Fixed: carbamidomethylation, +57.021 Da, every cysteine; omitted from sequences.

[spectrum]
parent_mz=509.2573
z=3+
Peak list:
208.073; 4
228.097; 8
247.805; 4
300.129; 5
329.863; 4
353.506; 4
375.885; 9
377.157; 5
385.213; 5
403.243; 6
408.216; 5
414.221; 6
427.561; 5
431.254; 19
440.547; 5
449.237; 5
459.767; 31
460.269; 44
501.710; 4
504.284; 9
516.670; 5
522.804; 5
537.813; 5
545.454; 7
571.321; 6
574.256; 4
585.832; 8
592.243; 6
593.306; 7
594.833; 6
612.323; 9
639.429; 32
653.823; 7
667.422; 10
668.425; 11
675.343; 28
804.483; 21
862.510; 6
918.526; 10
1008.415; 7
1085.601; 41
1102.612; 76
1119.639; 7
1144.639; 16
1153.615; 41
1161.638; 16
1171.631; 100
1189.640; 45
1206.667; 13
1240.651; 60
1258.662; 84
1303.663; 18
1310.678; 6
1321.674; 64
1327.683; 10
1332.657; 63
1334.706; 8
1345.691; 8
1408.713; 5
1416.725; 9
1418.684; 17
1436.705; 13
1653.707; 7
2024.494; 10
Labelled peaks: {"b6": 667.422, "b7 +H": 804.483, "b8^2+ +G": 431.254, "b9 +G": 918.526, "b9^2+": 459.767, "b11 +PS": 1102.612, "b12 +S": 1189.640, "b13^2+ +C": 675.343, "b14 +S": 1436.705, "b12-H2O": 1171.631, "b13-NH3": 1332.657, "b14-H2O": 1418.684, "a6": 639.429, "a14": 1408.713}
Peptide call: RVLGQLHGGPSSCSA
Conf.: secure, 99%
Modifications: only the fixed ones
Elemental formula: C62H104N22O21S
Mass error: +2.2 ppm
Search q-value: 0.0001
Neutral mass: 1524.750 Da
Peptide ends: one end was not made by the enzyme
Stretches of unproven order: R1-L6, P10-S11

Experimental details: The origin of the sample is Mus musculus. Experimental condition: treatment: proximity-dependent biotinylation of Lima1 interactors; extract: anti-biotin antibody enrichment of biotinylated peptides. The enzyme used for digestion was trypsin. Note that the instrument was timsTOF Pro. The software merged each recognised isotope cluster into one peak at charge 1.